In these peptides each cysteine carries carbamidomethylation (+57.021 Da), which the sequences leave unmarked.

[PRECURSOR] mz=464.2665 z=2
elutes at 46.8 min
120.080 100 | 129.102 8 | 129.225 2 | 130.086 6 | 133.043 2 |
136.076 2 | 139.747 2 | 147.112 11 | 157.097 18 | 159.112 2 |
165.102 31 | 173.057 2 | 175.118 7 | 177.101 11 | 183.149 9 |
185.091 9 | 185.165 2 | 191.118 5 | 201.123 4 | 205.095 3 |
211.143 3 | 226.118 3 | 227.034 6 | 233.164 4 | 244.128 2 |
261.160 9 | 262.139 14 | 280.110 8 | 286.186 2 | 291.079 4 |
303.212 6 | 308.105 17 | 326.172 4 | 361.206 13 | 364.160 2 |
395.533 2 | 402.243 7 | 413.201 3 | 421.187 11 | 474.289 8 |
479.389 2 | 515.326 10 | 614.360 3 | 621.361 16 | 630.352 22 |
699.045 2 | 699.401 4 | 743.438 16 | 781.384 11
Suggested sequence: SPLDILNR 98%
Modified residues: none; Calculated monoisotopic mass: 926.5185 Da; Mass error: -0.1 ppm; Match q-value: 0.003; Measured neutral mass: 926.518 Da; Order not fixed by the main ion series: S1-P2, L6-N7
Peak assignments:
120.080 100 ? | 129.102 8 ? | 129.225 2 ? | 130.086 6 ? | 133.043 2 ? |
136.076 2 ? | 139.747 2 ? | 147.112 11 ? | 157.097 18 a2+ | 159.112 2 ? |
165.102 31 ? | 173.057 2 ? | 175.118 7 y1+ | 177.101 11 ? | 183.149 9 ? |
185.091 9 b2+ | 185.165 2 ? | 191.118 5 ? | 201.123 4 ? | 205.095 3 ? |
211.143 3 ? | 226.118 3 ? | 227.034 6 ? | 233.164 4 ? | 244.128 2 ? |
261.160 9 ? | 262.139 14 ? | 280.110 8 ? | 286.186 2 ? | 291.079 4 ? |
303.212 6 ? | 308.105 17 ? | 326.172 4 internal PLD | 361.206 13 ? | 364.160 2 ? |
395.533 2 ? | 402.243 7 y3+ | 413.201 3 b4+ | 421.187 11 ? | 474.289 8 ? |
479.389 2 ? | 515.326 10 y4+ | 614.360 3 ? | 621.361 16 b6-H2O+ | 630.352 22 y5+ |
699.045 2 ? | 699.401 4 ? | 743.438 16 y6+ | 781.384 11 ?

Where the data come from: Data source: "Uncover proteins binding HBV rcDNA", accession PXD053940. Taxon: Homo sapiens. Recorded for this sample: strain: HepG2-NTCP-K7; material: cell extract; time: 5 min; extract: streptavidin bead pull-down, urea elution. Proteolysis was carried out with trypsin. The fragmentation method was HCD, and the measurements were made on Orbitrap Exploris 480.